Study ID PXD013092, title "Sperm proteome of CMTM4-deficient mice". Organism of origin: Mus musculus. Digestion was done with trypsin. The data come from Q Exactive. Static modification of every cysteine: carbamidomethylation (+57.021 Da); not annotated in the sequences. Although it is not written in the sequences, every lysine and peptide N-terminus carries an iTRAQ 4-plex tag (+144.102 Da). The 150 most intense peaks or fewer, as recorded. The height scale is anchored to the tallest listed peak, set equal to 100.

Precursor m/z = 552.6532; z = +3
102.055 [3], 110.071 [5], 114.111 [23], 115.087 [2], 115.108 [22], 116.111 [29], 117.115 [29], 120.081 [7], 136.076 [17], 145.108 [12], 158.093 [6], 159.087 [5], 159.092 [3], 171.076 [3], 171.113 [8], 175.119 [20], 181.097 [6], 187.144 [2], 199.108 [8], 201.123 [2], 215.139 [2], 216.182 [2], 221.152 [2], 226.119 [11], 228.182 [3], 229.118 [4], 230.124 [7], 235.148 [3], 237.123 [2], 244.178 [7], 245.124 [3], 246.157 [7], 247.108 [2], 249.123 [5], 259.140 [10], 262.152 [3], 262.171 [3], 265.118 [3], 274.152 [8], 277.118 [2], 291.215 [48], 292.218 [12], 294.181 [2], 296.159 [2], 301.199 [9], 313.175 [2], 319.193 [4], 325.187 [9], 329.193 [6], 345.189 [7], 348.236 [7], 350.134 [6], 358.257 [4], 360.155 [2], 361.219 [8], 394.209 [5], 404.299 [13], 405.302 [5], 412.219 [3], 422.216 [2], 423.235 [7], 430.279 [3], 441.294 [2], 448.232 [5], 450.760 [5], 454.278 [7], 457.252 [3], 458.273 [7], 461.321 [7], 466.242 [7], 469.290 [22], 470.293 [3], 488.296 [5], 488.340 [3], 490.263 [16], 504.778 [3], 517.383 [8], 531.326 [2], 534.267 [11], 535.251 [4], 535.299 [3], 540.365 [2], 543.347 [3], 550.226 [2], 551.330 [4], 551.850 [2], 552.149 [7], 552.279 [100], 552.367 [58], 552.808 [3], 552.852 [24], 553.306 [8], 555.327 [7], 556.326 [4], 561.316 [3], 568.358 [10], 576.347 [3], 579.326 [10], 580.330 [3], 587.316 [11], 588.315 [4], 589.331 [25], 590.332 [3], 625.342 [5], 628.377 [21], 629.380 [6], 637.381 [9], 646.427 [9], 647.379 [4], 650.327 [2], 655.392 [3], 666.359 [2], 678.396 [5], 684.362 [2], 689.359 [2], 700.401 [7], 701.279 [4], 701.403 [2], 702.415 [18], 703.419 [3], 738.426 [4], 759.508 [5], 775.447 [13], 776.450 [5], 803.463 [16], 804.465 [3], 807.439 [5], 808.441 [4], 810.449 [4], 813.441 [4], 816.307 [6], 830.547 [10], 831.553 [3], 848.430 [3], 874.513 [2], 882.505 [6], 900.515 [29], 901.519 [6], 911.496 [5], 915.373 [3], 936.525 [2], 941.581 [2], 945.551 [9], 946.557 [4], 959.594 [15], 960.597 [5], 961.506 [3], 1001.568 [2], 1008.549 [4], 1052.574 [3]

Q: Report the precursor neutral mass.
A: That works out to 1654.938 Da: (m/z − 1.00728) × 3.

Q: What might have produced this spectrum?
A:
- VPQVSTPTLVEVSR, 99%

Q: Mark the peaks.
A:
tag reporter 116.111
y8 900.515
tag reporter 117.115
y5 589.331
tag reporter 114.111
b3 469.290
tag reporter 115.108
y1 175.119
y6 702.415
y4 490.263
y7 803.463
intact tag 145.108
b4 568.358
int. PQV 325.187
b5-H2O 637.381
y3 361.219
b1 244.178
y1-NH3 158.093
y8 iso1 901.519
y8-H2O 882.505
y8^2+ 450.760
b6-H2O 738.426
y7 iso1 804.465
y5 iso1 590.332
imm. E 102.055
y2-NH3 245.124
y6 iso1 703.419
b5 655.392
b3 iso1 470.293
y2 262.152
int. PQVS 412.219
a3 441.294
a4 540.365
y4-NH3^2+ 237.123
b8-H2O 936.525
y9 1001.568
a1 216.182

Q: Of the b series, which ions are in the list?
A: b1, b3, b4 and b5.